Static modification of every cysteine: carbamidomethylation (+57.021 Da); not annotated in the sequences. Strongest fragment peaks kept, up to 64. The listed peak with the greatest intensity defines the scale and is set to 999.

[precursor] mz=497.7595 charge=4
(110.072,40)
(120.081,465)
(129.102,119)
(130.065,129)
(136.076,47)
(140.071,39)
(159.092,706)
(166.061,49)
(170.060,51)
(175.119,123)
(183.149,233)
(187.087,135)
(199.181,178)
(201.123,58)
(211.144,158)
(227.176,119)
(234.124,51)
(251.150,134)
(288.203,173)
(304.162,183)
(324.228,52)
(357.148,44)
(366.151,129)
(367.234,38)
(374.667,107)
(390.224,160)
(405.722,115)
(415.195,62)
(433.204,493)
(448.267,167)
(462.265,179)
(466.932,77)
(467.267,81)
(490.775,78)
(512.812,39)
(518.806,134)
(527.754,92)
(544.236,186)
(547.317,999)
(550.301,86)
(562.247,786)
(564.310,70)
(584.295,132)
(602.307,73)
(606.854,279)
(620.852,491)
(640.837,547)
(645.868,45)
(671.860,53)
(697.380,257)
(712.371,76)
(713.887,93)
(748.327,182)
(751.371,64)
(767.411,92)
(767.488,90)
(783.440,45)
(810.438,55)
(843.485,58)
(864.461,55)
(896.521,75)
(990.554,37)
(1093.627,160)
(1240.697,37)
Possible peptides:
1. IHAFRGQILGFWEEER	very strong
Mods: none; Observed mass: 1987.009 Da; Residues whose order the peaks leave open: I1-H2, A3-Q7
Fragment matches: [(110.072, "H immonium"), (120.081, "F immonium"), (159.092, "W immonium"), (175.119, "y1"), (199.181, "int IL-CO"), (227.176, "int IL"), (251.150, "b2"), (304.162, "y2"), (366.151, "y5-NH3++"), (374.667, "y5++"), (405.722, "b7++"), (415.195, "y3-H2O"), (433.204, "y3"), (462.265, "b8++"), (518.806, "b9++"), (544.236, "y4-H2O"), (547.317, "b10++"), (562.247, "y4"), (620.852, "b11++"), (713.887, "b12++"), (748.327, "y5"), (810.438, "b7"), (1093.627, "b10"), (1240.697, "b11")]

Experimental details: The sample: run type: standard. The fragments were produced by HCD. Sample: chemically synthesised peptides.